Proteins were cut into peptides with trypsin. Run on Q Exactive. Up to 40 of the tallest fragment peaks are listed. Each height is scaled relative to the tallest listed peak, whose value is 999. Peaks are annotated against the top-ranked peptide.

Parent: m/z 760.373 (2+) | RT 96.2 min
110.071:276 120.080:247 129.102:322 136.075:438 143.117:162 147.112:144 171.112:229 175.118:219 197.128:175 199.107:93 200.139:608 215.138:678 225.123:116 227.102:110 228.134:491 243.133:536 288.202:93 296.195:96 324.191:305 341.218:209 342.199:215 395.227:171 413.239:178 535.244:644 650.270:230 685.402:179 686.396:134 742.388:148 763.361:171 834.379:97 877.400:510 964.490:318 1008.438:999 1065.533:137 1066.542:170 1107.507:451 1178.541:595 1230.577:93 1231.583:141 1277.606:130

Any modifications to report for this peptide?
None to report.

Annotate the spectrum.
int(VA-CO) at 143.117; int(VA) at 171.112; y(1) at 175.118; int(NL-CO) at 200.139; a(2) at 215.138; b(2)-H2O at 225.123; int(NL) at 228.134; b(2) at 243.133; b(3)-H2O at 324.191; b(3) at 342.199; b(4)-H2O at 395.227; b(4) at 413.239; y(5) at 535.244; y(6) at 650.270; y(7) at 763.361; y(8) at 877.400; y(9) at 1008.438; y(10) at 1107.507; y(11) at 1178.541; y(12) at 1277.606

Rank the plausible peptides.
ELVAVMNLDGSSER
Confidence: very high

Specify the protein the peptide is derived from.
LRP5_6 (MEDL_45091, A0A8S3TL55), residues 710 to 723.

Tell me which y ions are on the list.
y1, y5, y6, y7, y8, y9, y10, y11 and y12.

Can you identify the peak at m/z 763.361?
The ion y(7) accounts for m/z 763.361: the last 7 residues (LDGSSER), charge 1+.